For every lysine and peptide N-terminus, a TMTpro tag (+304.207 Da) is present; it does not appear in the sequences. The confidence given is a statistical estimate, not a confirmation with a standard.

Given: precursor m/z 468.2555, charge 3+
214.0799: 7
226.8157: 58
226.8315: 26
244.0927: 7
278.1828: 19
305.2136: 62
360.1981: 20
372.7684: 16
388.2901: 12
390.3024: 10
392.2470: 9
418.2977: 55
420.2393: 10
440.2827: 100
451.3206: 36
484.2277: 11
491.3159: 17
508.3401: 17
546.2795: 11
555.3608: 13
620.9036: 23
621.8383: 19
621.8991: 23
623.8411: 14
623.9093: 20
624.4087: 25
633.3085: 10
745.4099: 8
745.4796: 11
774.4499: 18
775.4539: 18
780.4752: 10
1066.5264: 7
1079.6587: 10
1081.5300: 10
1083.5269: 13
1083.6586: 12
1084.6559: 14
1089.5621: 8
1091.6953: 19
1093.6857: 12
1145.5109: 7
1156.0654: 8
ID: IHTNSWGGAR
Chance of being right: 0.75
Alternative assignments: LHTNSWGGAR (0.20)
Ion assignments (best match): 360.1981 is y4, 546.2795 is y5, 633.3085 is y6, 418.2977 is b1, 555.3608 is b2, 278.1828 is b2²⁺, 484.2277 is y9-H2O²⁺, 420.2393 is b5-H2O²⁺, 390.3024 is a1, 305.2136 is tag ion

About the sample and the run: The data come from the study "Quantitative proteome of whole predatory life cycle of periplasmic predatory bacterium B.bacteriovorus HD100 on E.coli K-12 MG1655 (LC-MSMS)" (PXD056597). The biological source of the sample is Bdellovibrio bacteriovorus HD100. Conditions of this sample: strain: HD100 and K-12 MG1655; material: cell pellet; genotype: wild type; medium: Ca/HEPES buffer. Digestion enzyme: trypsin. Spectrometer: Orbitrap Fusion Lumos.